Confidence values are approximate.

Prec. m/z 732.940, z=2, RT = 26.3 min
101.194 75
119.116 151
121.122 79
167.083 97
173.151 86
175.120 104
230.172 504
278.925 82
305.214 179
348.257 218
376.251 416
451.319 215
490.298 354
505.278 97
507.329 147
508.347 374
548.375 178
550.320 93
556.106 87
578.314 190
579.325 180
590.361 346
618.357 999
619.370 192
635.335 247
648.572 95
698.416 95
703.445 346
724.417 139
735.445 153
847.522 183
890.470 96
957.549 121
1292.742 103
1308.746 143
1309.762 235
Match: [TMTpro]-ANQLPEGK[TMTpro]
Assignment confidence: 95%
Elemental formula: C52[13C]14H111N13[15N]4O19
Intensity explained: 50%
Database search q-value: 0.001
Protein match: Prominin-1 (Prom1, O54990)
Residues: 660-667
Protein's organism: Mus musculus
Order not fixed by the main ion series: L4-E6
Fragment ions: b3 = 618.357; b1 = 376.251; y2 = 508.347; b2 = 490.298; a3 = 590.361; a1 = 348.257; y1 = 451.319; y3-H2O = 619.370; y5 = 847.522; tag ion = 305.214; precursor-NH3^2+ = 724.417; b6 = 957.549

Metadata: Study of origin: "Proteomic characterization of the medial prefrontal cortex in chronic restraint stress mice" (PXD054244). Origin (species): Mus musculus. The sample: material: medial prefrontal cortex. The protease used was trypsin. Run on Orbitrap Fusion Lumos.